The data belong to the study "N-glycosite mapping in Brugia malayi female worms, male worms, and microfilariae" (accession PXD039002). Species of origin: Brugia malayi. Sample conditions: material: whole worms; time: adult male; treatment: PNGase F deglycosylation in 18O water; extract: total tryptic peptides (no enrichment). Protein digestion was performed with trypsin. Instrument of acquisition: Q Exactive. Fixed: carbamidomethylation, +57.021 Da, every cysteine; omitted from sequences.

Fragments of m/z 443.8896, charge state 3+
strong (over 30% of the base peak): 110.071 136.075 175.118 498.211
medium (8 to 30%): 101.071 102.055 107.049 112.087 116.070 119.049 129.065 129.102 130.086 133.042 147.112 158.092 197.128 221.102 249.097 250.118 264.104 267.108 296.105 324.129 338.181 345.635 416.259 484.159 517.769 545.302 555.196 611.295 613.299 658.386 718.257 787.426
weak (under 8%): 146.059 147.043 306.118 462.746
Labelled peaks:
175.118,y_1+ +R
416.259,y_3+ +QI
545.302,y_4+ +E
658.386,y_5+ +I
787.426,y_6+ +E
462.746,y_7++ +H
158.092,y_1-NH3+
517.769,y_8-H2O++
250.118,a_2+
249.097,int(HE-H2O)
267.108,int(HE)
101.071,imm(Q)
102.055,imm(E)
110.071,imm(H)
112.087,imm(R-NH3)
136.075,imm(Y)
Shortlist:
#1 NYQHEIEQIR (99%)
Mods: none
Monoisotopic mass: 1328.6473 Da
Mass error: -0.3 ppm
Matched intensity: 55%
Observed mass: 1328.647 Da
Likely co-fragmented peptide: ADHCAYLCYR/3 at m/z 443.52, with b_3+ 324.129, y_2+ 338.181, b_4+ 484.159, y_3+ 498.211, b_5+ 555.196, y_4+ 611.295, b_6+ 718.257